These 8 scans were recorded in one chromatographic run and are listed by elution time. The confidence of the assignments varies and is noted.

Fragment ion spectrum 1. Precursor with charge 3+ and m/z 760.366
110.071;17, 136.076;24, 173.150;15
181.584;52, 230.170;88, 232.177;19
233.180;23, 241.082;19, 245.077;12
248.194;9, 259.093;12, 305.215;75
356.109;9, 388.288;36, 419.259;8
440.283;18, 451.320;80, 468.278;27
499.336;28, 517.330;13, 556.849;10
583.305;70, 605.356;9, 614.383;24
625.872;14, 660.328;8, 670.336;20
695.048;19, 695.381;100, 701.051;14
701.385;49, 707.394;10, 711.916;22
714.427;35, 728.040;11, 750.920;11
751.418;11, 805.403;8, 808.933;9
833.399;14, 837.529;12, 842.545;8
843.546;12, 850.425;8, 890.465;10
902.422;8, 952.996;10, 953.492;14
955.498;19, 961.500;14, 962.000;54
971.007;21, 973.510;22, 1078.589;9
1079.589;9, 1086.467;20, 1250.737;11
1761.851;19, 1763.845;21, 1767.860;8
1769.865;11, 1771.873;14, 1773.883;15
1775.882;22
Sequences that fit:
  (tmtpro)-YDSYS(ph)S(ph)DNK(tmtpro)K(tmtpro) 98%
Chemical formula: C75[13C]21H152N16[15N]6O36P2 | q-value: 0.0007 | Source protein: AP complex subunit beta (PF3D7_0528100, Q8I3I6) | Order not fixed by the main ion series: N8-K9
Annotation:
110.071;17 ?, 136.076;24 imm Y, 173.150;15 ?
181.584;52 ?, 230.170;88 ?, 232.177;19 ?
233.180;23 ?, 241.082;19 ?, 245.077;12 ?
248.194;9 ?, 259.093;12 ?, 305.215;75 intact tag
356.109;9 ?, 388.288;36 ?, 419.259;8 ?
440.283;18 a(1), 451.320;80 y(1), 468.278;27 b(1)
499.336;28 y(3)^2, 517.330;13 ?, 556.849;10 y(4)^2
583.305;70 b(2), 605.356;9 ?, 614.383;24 ?
625.872;14 ?, 660.328;8 ?, 670.336;20 b(3)
695.048;19 ?, 695.381;100 ?, 701.051;14 ?
701.385;49 ?, 707.394;10 ?, 711.916;22 ?
714.427;35 ?, 728.040;11 ?, 750.920;11 ?
751.418;11 ?, 805.403;8 a(4), 808.933;9 ?
833.399;14 b(4), 837.529;12 ?, 842.545;8 ?
843.546;12 ?, 850.425;8 ?, 890.465;10 ?
902.422;8 b(5)-H3PO4, 952.996;10 ?, 953.492;14 ?
955.498;19 ?, 961.500;14 ?, 962.000;54 ?
971.007;21 ?, 973.510;22 ?, 1078.589;9 ?
1079.589;9 ?, 1086.467;20 ?, 1250.737;11 ?
1761.851;19 ?, 1763.845;21 ?, 1767.860;8 ?
1769.865;11 ?, 1771.873;14 ?, 1773.883;15 ?
1775.882;22 ?

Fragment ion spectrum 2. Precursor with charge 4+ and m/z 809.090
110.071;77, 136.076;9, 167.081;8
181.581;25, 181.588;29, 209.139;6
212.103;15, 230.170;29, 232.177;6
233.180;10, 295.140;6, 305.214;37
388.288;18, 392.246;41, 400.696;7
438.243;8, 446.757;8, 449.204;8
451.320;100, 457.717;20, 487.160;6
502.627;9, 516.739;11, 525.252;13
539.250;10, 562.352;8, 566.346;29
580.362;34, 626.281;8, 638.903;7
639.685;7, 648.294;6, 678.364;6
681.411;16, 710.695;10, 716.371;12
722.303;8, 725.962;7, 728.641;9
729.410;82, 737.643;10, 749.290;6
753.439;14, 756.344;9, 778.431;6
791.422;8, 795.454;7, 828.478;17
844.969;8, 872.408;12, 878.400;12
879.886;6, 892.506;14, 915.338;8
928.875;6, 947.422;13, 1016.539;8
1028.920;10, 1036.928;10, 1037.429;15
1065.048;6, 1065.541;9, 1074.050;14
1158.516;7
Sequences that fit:
  (tmtpro)-SPC(cam)NDS(ph)PNHS(ph)FNNMSDHVYDK(tmtpro) 55%
  (tmtpro)-SPC(cam)NDS(ph)PNHSFNNMS(ph)DHVYDK(tmtpro) 35%
Source protein: Vacuolar protein sorting-associated protein 9, putative (PF3D7_0815800, Q8IAZ5)
Annotation for the first candidate:
110.071;77 imm H, 136.076;9 imm Y, 167.081;8 ?
181.581;25 ?, 181.588;29 ?, 209.139;6 ?
212.103;15 int PN, 230.170;29 ?, 232.177;6 ?
233.180;10 ?, 295.140;6 ?, 305.214;37 intact tag
388.288;18 ?, 392.246;41 b(1), 400.696;7 ?
438.243;8 ?, 446.757;8 ?, 449.204;8 ?
451.320;100 y(1), 457.717;20 ?, 487.160;6 int PC(cam)ND
502.627;9 ?, 516.739;11 ?, 525.252;13 ?
539.250;10 ?, 562.352;8 ?, 566.346;29 y(2)
580.362;34 ?, 626.281;8 ?, 638.903;7 ?
639.685;7 ?, 648.294;6 b(9)-H3PO4^2, 678.364;6 ?
681.411;16 ?, 710.695;10 ?, 716.371;12 ?
722.303;8 ?, 725.962;7 ?, 728.641;9 ?
729.410;82 y(3), 737.643;10 ?, 749.290;6 ?
753.439;14 ?, 756.344;9 ?, 778.431;6 ?
791.422;8 ?, 795.454;7 ?, 828.478;17 y(4)
844.969;8 ?, 872.408;12 ?, 878.400;12 b(5)
879.886;6 ?, 892.506;14 ?, 915.338;8 ?
928.875;6 ?, 947.422;13 b(6)-H3PO4, 1016.539;8 ?
1028.920;10 ?, 1036.928;10 ?, 1037.429;15 ?
1065.048;6 ?, 1065.541;9 ?, 1074.050;14 ?
1158.516;7 b(8)-H3PO4

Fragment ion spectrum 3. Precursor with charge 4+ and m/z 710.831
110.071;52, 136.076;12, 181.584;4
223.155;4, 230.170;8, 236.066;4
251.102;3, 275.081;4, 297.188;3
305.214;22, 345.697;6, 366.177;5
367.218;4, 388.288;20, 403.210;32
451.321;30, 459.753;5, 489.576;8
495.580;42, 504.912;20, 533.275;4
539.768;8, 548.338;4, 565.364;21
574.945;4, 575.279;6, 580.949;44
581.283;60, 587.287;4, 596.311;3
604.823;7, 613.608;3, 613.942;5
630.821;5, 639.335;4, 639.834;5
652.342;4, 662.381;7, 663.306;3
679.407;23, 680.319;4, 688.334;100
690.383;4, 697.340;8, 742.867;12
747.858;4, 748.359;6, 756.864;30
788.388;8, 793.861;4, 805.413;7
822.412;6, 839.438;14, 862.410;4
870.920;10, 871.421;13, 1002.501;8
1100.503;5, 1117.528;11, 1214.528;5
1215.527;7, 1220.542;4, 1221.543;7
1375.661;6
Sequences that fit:
  (tmtpro)-NRDDIC(cam)LS(ph)DHIDYC(cam)NNK(tmtpro) 99%
Chemical formula: C102[13C]14H185N30[15N]4O42PS2 | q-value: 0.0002 | Source protein: Regulator of chromosome condensation-PP1-interacting protein (PF3D7_0919900, Q8I2V4) | Order not fixed by the main ion series: N1-D3, S8-I11
Annotation:
110.071;52 imm H, 136.076;12 imm Y, 181.584;4 ?
223.155;4 ?, 230.170;8 ?, 236.066;4 ?
251.102;3 ?, 275.081;4 int C(cam)N, 297.188;3 ?
305.214;22 intact tag, 345.697;6 b(3)^2, 366.177;5 int DHI
367.218;4 ?, 388.288;20 ?, 403.210;32 b(4)^2
451.321;30 y(1), 459.753;5 b(5)^2, 489.576;8 ?
495.580;42 ?, 504.912;20 ?, 533.275;4 ?
539.768;8 b(6)^2, 548.338;4 y(2)-NH3, 565.364;21 y(2)
574.945;4 ?, 575.279;6 ?, 580.949;44 ?
581.283;60 ?, 587.287;4 ?, 596.311;3 b(7)^2
604.823;7 ?, 613.608;3 b(12)^3, 613.942;5 b(12)^3 13C
630.821;5 b(8)-H3PO4^2, 639.335;4 ?, 639.834;5 ?
652.342;4 ?, 662.381;7 ?, 663.306;3 ?
679.407;23 y(3), 680.319;4 ?, 688.334;100 b(9)-H3PO4^2
690.383;4 b(3), 697.340;8 ?, 742.867;12 ?
747.858;4 ?, 748.359;6 ?, 756.864;30 b(10)-H3PO4^2
788.388;8 b(4)-NH3, 793.861;4 ?, 805.413;7 b(4)
822.412;6 y(4)-NH3, 839.438;14 y(4), 862.410;4 ?
870.920;10 b(12)-H3PO4^2, 871.421;13 b(12)-H3PO4^2 13C, 1002.501;8 y(5)
1100.503;5 y(6)-NH3, 1117.528;11 y(6), 1214.528;5 ?
1215.527;7 ?, 1220.542;4 ?, 1221.543;7 ?
1375.661;6 b(9)-H3PO4

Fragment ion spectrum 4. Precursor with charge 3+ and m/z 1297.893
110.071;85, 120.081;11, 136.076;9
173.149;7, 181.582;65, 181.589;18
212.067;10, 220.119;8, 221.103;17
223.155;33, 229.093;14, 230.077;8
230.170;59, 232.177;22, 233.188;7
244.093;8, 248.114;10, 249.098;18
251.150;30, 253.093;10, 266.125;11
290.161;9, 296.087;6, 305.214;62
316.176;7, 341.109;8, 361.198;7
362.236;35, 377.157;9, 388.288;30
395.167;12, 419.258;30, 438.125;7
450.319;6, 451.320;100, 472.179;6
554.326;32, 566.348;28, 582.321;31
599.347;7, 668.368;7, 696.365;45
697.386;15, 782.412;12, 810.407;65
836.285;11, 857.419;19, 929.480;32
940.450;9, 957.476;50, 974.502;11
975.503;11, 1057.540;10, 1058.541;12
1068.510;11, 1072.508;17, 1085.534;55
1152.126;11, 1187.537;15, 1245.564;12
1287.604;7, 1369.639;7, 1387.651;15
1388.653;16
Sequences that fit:
  (tmtpro)-GGYNNFQC(cam)S(ph)NENNNEQHITVDNTC(cam)MDK(tmtpro) 90%
  (tmtpro)-GGYNNFQC(cam)SNENNNEQHIT(ph)VDNTC(cam)MDK(tmtpro) 5%
Chemical formula: C143[13C]14H242N43[15N]4O60PS3 | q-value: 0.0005 | Source protein: K Homology domain-containing protein (PF3D7_1359600, A0A5K1K8U0) | Order not fixed by the main ion series: S9-I18, T19-V20, N22-T23
Annotation for the first candidate:
110.071;85 imm H, 120.081;11 imm F, 136.076;9 imm Y
173.149;7 ?, 181.582;65 ?, 181.589;18 ?
212.067;10 ?, 220.119;8 ?, 221.103;17 ?
223.155;33 int HI-CO, 229.093;14 int NN, 230.077;8 int DN
230.170;59 ?, 232.177;22 ?, 233.188;7 ?
244.093;8 int NE, 248.114;10 ?, 249.098;18 ?
251.150;30 int HI, 253.093;10 ?, 266.125;11 int QH
290.161;9 ?, 296.087;6 ?, 305.214;62 intact tag
316.176;7 ?, 341.109;8 ?, 361.198;7 ?
362.236;35 b(1), 377.157;9 int EQH-H2O, 388.288;30 ?
395.167;12 int EQH, 419.258;30 b(2), 438.125;7 ?
450.319;6 ?, 451.320;100 y(1), 472.179;6 int NENN
554.326;32 a(3), 566.348;28 y(2), 582.321;31 b(3)
599.347;7 ?, 668.368;7 a(4), 696.365;45 b(4)
697.386;15 y(3), 782.412;12 a(5), 810.407;65 b(5)
836.285;11 ?, 857.419;19 y(4), 929.480;32 a(6)
940.450;9 b(6)-NH3, 957.476;50 b(6), 974.502;11 ?
975.503;11 ?, 1057.540;10 a(7), 1058.541;12 a(7) 13C
1068.510;11 b(7)-NH3, 1072.508;17 y(6), 1085.534;55 b(7)
1152.126;11 ?, 1187.537;15 y(7), 1245.564;12 b(8)
1287.604;7 ?, 1369.639;7 y(9)-H2O, 1387.651;15 y(9)
1388.653;16 y(9) 13C

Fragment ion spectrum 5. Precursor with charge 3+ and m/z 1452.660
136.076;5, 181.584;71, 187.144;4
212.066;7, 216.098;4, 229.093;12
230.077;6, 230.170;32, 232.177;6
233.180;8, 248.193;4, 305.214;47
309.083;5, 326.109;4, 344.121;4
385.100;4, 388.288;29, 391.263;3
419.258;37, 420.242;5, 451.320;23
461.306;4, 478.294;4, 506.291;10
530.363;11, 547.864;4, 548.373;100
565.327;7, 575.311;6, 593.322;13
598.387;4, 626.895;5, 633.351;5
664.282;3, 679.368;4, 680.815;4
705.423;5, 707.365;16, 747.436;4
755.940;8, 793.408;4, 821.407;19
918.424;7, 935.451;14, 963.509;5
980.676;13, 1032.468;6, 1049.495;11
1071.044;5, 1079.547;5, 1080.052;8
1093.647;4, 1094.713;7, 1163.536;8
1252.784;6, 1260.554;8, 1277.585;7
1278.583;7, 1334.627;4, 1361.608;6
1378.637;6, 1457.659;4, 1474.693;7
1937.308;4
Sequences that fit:
  (tmtpro)-NSSNNNNNNTIVDIS(ph)DGDYT(ph)NDEEGTNK(tmtpro)PK(tmtpro) 70%
  (tmtpro)-NSSNNNNNNTIVDIS(ph)DGDY(ph)TNDEEGTNK(tmtpro)PK(tmtpro) 20%
  (tmtpro)-NSSNNNNNNTIVDISDGDY(ph)T(ph)NDEEGTNK(tmtpro)PK(tmtpro) 10%
Source protein: Putative amino acid transporter AAT1 (AAT1, C6KTD0)
Annotation for the first candidate:
136.076;5 imm Y, 181.584;71 ?, 187.144;4 ?
212.066;7 ?, 216.098;4 int NT, 229.093;12 int NN
230.077;6 int ND, 230.170;32 ?, 232.177;6 ?
233.180;8 ?, 248.193;4 ?, 305.214;47 intact tag
309.083;5 ?, 326.109;4 ?, 344.121;4 ?
385.100;4 ?, 388.288;29 ?, 391.263;3 a(1)
419.258;37 b(1), 420.242;5 ?, 451.320;23 y(1)
461.306;4 ?, 478.294;4 a(2), 506.291;10 b(2)
530.363;11 y(2)-H2O, 547.864;4 y(4)^2, 548.373;100 y(2)
565.327;7 a(3), 575.311;6 b(3)-H2O, 593.322;13 b(3)
598.387;4 y(5)^2, 626.895;5 y(6)^2, 633.351;5 ?
664.282;3 ?, 679.368;4 a(4), 680.815;4 ?
705.423;5 int GTNK(tmtpro), 707.365;16 b(4), 747.436;4 ?
755.940;8 y(8)^2, 793.408;4 a(5), 821.407;19 b(5)
918.424;7 b(6)-NH3, 935.451;14 b(6), 963.509;5 ?
980.676;13 y(3), 1032.468;6 b(7)-NH3, 1049.495;11 b(7)
1071.044;5 ?, 1079.547;5 y(14)-H3PO4^2, 1080.052;8 y(14)-H3PO4^2 13C
1093.647;4 ?, 1094.713;7 y(4), 1163.536;8 b(8)
1252.784;6 y(6), 1260.554;8 b(9)-NH3, 1277.585;7 b(9)
1278.583;7 b(9) 13C, 1334.627;4 y(18)-H3PO4^2, 1361.608;6 b(10)-NH3
1378.637;6 b(10), 1457.659;4 ?, 1474.693;7 b(11)-NH3
1937.308;4 ?

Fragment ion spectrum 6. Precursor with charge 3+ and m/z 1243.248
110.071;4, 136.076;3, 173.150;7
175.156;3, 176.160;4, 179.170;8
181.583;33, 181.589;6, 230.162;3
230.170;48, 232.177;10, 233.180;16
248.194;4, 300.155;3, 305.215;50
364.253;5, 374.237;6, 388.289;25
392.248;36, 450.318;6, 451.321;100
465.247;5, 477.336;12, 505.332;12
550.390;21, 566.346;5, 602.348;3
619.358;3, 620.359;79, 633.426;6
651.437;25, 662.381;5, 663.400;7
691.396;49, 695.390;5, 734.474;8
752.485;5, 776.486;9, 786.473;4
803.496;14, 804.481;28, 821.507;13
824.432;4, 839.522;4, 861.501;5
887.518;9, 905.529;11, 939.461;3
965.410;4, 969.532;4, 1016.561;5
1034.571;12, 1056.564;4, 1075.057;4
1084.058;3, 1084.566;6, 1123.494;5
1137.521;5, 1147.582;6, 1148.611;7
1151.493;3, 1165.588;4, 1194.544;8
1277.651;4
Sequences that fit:
  (tmtpro)-SIDALTENENNK(tmtpro)NDAEC(cam)S(ph)DS(ph)TTVK(tmtpro) 90%
  (tmtpro)-SIDALTENENNK(tmtpro)NDAEC(cam)S(ph)DST(ph)TVK(tmtpro) 10%
Chemical formula: C128[13C]21H248N34[15N]6O63P2S | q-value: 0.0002 | Source protein: Polyadenylate-binding protein-interacting protein 1, putative (PF3D7_1107300, Q8IIS9) | Order not fixed by the main ion series: N10-K12, N13-D14, A15-S20
Annotation for the first candidate:
110.071;4 ?, 136.076;3 ?, 173.150;7 ?
175.156;3 ?, 176.160;4 ?, 179.170;8 ?
181.583;33 ?, 181.589;6 ?, 230.162;3 ?
230.170;48 ?, 232.177;10 ?, 233.180;16 ?
248.194;4 ?, 300.155;3 int IDA, 305.215;50 intact tag
364.253;5 a(1), 374.237;6 ?, 388.289;25 ?
392.248;36 b(1), 450.318;6 ?, 451.321;100 y(1)
465.247;5 ?, 477.336;12 a(2), 505.332;12 b(2)
550.390;21 y(2), 566.346;5 ?, 602.348;3 b(3)-H2O
619.358;3 ?, 620.359;79 b(3), 633.426;6 y(3)-H2O
651.437;25 y(3), 662.381;5 int K(tmtpro)ND, 663.400;7 a(4)
691.396;49 b(4), 695.390;5 ?, 734.474;8 y(4)-H2O
752.485;5 y(4), 776.486;9 a(5), 786.473;4 b(5)-H2O
803.496;14 ?, 804.481;28 b(5), 821.507;13 y(5)-H3PO4
824.432;4 ?, 839.522;4 ?, 861.501;5 ?
887.518;9 b(6)-H2O, 905.529;11 b(6), 939.461;3 ?
965.410;4 ?, 969.532;4 b(12)^2, 1016.561;5 b(7)-H2O
1034.571;12 b(7), 1056.564;4 ?, 1075.057;4 b(14)-H2O^2
1084.058;3 b(14)^2, 1084.566;6 b(14)^2 13C, 1123.494;5 ?
1137.521;5 ?, 1147.582;6 ?, 1148.611;7 b(8)
1151.493;3 ?, 1165.588;4 ?, 1194.544;8 ?
1277.651;4 b(9)

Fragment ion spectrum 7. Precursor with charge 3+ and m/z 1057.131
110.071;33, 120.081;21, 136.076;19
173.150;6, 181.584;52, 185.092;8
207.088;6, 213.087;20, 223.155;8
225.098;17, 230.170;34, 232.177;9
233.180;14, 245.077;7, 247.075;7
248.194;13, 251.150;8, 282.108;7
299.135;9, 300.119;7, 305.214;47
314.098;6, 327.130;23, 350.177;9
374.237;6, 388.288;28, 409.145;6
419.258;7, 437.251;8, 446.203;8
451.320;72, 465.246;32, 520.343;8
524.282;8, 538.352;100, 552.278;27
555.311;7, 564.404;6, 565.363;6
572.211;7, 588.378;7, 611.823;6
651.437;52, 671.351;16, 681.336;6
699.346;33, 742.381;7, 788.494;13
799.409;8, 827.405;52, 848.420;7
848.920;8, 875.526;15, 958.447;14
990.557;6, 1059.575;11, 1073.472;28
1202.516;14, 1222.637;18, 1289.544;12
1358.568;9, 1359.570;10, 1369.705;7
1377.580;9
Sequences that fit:
  (tmtpro)-C(cam)SFQMDESSPDNFYS(ph)DSHLSK(tmtpro) 99%
Chemical formula: C120[13C]14H200N29[15N]4O49PS2 | Source protein: N-alpha-acetyltransferase 40 (PF3D7_1323300, Q8IE83) | Order not fixed by the main ion series: S9-S15
Annotation:
110.071;33 imm H, 120.081;21 imm F, 136.076;19 imm Y
173.150;6 ?, 181.584;52 ?, 185.092;8 int SP
207.088;6 int SH-H2O, 213.087;20 int PD, 223.155;8 int HL-CO
225.098;17 int SH, 230.170;34 ?, 232.177;9 ?
233.180;14 ?, 245.077;7 int DE, 247.075;7 int MD
248.194;13 ?, 251.150;8 int HL, 282.108;7 int SPD-H2O
299.135;9 ?, 300.119;7 int SPD, 305.214;47 intact tag
314.098;6 ?, 327.130;23 int PDN, 350.177;9 ?
374.237;6 ?, 388.288;28 ?, 409.145;6 ?
419.258;7 ?, 437.251;8 a(1), 446.203;8 ?
451.320;72 y(1), 465.246;32 b(1), 520.343;8 y(2)-H2O
524.282;8 a(2), 538.352;100 y(2), 552.278;27 b(2)
555.311;7 ?, 564.404;6 ?, 565.363;6 ?
572.211;7 ?, 588.378;7 ?, 611.823;6 y(8)-H3PO4^2
651.437;52 y(3), 671.351;16 a(3), 681.336;6 b(3)-H2O
699.346;33 b(3), 742.381;7 y(10)-H3PO4^2, 788.494;13 y(4)
799.409;8 a(4), 827.405;52 b(4), 848.420;7 y(12)-H3PO4^2
848.920;8 y(12)-H3PO4^2 13C, 875.526;15 y(5), 958.447;14 b(5)
990.557;6 y(6), 1059.575;11 y(7)-H3PO4, 1073.472;28 b(6)
1202.516;14 b(7), 1222.637;18 y(8)-H3PO4, 1289.544;12 b(8)
1358.568;9 b(9)-H2O, 1359.570;10 b(9)-H2O 13C, 1369.705;7 y(9)-H3PO4
1377.580;9 ?

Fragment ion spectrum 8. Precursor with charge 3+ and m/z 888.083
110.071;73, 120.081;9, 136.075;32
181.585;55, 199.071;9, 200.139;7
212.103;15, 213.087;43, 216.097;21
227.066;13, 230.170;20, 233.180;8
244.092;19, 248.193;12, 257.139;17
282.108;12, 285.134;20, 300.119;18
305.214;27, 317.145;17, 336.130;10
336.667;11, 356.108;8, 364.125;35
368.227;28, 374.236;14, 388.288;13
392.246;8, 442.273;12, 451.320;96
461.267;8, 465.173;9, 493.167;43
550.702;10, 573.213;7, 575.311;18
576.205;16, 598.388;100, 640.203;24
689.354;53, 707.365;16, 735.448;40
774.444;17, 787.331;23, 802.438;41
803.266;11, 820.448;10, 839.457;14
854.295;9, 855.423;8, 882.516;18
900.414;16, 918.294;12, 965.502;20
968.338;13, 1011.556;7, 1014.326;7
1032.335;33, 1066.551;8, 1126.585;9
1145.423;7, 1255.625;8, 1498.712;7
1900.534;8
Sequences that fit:
  (tmtpro)-SS(ph)NNIYTNEEDEFHFK(tmtpro) 85%
  (tmtpro)-S(ph)SNNIYTNEEDEFHFK(tmtpro) 10%
Chemical formula: C102[13C]14H171N24[15N]4O41P | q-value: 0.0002 | Source protein: Novel putative transporter 1, putative (PF3D7_0104800, Q8I291) | Order not fixed by the main ion series: S2-N4, Y6-T7, N8-E9
Annotation for the first candidate:
110.071;73 imm H, 120.081;9 imm F, 136.075;32 imm Y
181.585;55 ?, 199.071;9 ?, 200.139;7 ?
212.103;15 ?, 213.087;43 ?, 216.097;21 int TN
227.066;13 ?, 230.170;20 ?, 233.180;8 ?
244.092;19 int NE, 248.193;12 ?, 257.139;17 int FH-CO
282.108;12 ?, 285.134;20 int FH, 300.119;18 ?
305.214;27 intact tag, 317.145;17 ?, 336.130;10 ?
336.667;11 ?, 356.108;8 ?, 364.125;35 ?
368.227;28 y(3)^2, 374.236;14 ?, 388.288;13 ?
392.246;8 b(1), 442.273;12 ?, 451.320;96 y(1)
461.267;8 b(2)-H3PO4, 465.173;9 ?, 493.167;43 ?
550.702;10 ?, 573.213;7 ?, 575.311;18 b(3)-H3PO4
576.205;16 ?, 598.388;100 y(2), 640.203;24 ?
689.354;53 b(4)-H3PO4, 707.365;16 ?, 735.448;40 y(3)
774.444;17 ?, 787.331;23 b(4), 802.438;41 b(5)-H3PO4
803.266;11 ?, 820.448;10 ?, 839.457;14 ?
854.295;9 ?, 855.423;8 p-H3PO4^3, 882.516;18 y(4)
900.414;16 b(5), 918.294;12 ?, 965.502;20 b(6)-H3PO4
968.338;13 ?, 1011.556;7 y(5), 1014.326;7 ?
1032.335;33 ?, 1066.551;8 b(7)-H3PO4, 1126.585;9 y(6)
1145.423;7 ?, 1255.625;8 y(7), 1498.712;7 y(9)
1900.534;8 ?

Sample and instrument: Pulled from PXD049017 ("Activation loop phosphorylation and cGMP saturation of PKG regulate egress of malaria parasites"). Sample source (organism): Plasmodium falciparum 3D7. Sample details: strain: 3D7; material: schizonts; treatment: compound 2 for 2 h then washout for 15 min; extract: phosphopeptides (SMOAC TiO2 and Fe-NTA), high pH reversed-phase fraction; tmt mix: PKG-GFP control, pkg T695A and pkg T695E lines (rapamycin treated), 3 biological x 2 technical replicates; fraction: 4. The digestion used trypsin. Peptides were fragmented with HCD and the spectra were recorded on Orbitrap Eclipse.